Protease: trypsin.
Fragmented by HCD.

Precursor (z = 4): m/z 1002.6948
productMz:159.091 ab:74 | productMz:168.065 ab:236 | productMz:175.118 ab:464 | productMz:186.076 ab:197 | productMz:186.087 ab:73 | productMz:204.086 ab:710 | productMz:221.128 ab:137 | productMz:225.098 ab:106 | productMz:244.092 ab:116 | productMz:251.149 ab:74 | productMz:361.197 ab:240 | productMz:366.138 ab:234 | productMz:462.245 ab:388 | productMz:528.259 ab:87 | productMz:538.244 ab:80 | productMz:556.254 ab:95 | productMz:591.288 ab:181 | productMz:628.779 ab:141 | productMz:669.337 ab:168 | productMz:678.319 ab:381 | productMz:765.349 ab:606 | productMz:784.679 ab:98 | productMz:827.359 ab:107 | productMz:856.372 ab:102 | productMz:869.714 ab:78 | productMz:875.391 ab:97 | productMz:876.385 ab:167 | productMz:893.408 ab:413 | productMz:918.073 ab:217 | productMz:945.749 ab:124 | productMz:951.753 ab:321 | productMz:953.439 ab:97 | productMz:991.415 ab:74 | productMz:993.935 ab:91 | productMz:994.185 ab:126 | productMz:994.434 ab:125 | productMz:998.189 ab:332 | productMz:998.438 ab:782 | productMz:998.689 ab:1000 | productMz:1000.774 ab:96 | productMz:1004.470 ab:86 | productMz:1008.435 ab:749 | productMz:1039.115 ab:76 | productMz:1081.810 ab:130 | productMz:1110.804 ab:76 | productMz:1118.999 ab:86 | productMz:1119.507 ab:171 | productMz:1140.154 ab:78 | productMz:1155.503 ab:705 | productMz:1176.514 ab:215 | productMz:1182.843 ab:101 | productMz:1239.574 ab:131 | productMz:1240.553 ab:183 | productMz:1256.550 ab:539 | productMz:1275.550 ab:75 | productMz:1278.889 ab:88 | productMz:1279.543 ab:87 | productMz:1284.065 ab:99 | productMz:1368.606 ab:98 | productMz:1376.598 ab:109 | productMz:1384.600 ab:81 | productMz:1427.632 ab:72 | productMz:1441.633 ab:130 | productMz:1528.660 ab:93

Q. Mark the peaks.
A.
y(1) 175.12
y(2) 361.20
y(3) 462.25
y(4) 591.29
y(5) 678.32
y(6) 765.35
y(7) 893.41
y(8) 1008.44
y(9) 1155.50
y(10) 1256.55
y(10)^2 628.78
y(11) 1384.60
y(12) 1441.63
y(13) 1528.66
b(5) 556.25
b(6) 669.34
b(11) 1368.61
b(16)^2 953.44
b(19)^2 1119.00
b(20)^2 1176.51
b(20)^3 784.68
b(21)^2 1240.55
b(21)^3 827.36
b(22)^2 1284.07
b(22)^3 856.37
b(23)^3 875.39
b(24)^2 1376.60
b(24)^3 918.07
b(25)^3 951.75
b(26)^3 1000.77
b(27)^3 1039.12
b(28)^3 1081.81
b(29)^3 1110.80
b(31)^3 1182.84
y(7)-17 876.39
y(8)-17 991.42
b(5)-18 538.24
b(22)-17^2 1275.55
a(5) 528.26
precursor-18^4 998.19
precursor-17^4 998.44
internal GQ 186.09
internal SH 225.10
internal DQ 244.09
internal HL 251.15
immonium W 159.09
precursor-17^4+i 998.69
b(19)^2+i 1119.51

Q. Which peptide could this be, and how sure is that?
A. MTVSHLWFDNHIHTADTTEDQSGQTFDQSSETWR [firm, 99%]

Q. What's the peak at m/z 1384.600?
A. Peak at m/z 1384.600, assigned y(11): the last 11 residues (QTFDQSSETWR), charge 1+.

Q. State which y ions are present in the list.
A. y1, y2, y3, y4, y5, y6, y7, y8, y9, y10, y11, y12 and y13.

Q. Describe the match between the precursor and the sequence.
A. Theoretical m/z = 1002.6936, thus error = +1.2 ppm.

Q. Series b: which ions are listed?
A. b5, b6, b11, b16, b19, b20, b21, b22, b23, b24, b25, b26, b27, b28, b29 and b31.